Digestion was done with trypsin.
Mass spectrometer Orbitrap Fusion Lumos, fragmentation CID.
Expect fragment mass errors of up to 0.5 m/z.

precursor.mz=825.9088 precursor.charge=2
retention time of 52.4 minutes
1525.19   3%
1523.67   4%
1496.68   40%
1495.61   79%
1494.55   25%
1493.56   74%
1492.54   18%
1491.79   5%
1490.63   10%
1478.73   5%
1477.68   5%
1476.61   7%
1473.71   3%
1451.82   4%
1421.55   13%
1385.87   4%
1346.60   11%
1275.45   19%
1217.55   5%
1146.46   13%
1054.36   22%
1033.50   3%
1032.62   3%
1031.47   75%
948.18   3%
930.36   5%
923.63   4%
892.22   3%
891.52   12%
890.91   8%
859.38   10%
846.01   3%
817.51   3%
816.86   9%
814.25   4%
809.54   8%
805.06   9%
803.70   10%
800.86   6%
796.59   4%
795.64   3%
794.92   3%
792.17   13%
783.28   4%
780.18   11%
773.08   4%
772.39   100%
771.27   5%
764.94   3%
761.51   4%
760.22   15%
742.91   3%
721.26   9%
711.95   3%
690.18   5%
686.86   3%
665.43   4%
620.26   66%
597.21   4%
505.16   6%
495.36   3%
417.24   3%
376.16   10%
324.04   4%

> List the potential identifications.
(+304.21)-AEDTAVYYC(+57.02)VR (almost certain)

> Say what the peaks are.
376.16 (b(1)) | 505.16 (b(2)) | 597.21 (y(4)) | 620.26 (b(3)) | 721.26 (b(4)) | 760.22 (y(5)) | 792.17 (b(5)) | 816.86 (parent-H2O++) | 859.38 (y(6)) | 891.52 (b(6)) | 930.36 (y(7)) | 1031.47 (y(8)) | 1032.62 (y(8) isotope) | 1054.36 (b(7)) | 1146.46 (y(9)) | 1217.55 (b(8)) | 1275.45 (y(10)) | 1476.61 (b(10)) | 1477.68 (b(10) isotope)

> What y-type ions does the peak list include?
y4, y5, y6, y7, y8, y9 and y10.

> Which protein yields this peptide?
Probable non-functional immunoglobulin heavy variable 3-35 (IGHV3-35, A0A0C4DH35), residues 107 to 117.

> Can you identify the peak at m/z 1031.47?
m/z 1031.47: y(8), the last 8 residues (TAVYYCVR), charge 1+.

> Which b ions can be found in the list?
b1, b2, b3, b4, b5, b6, b7, b8 and b10.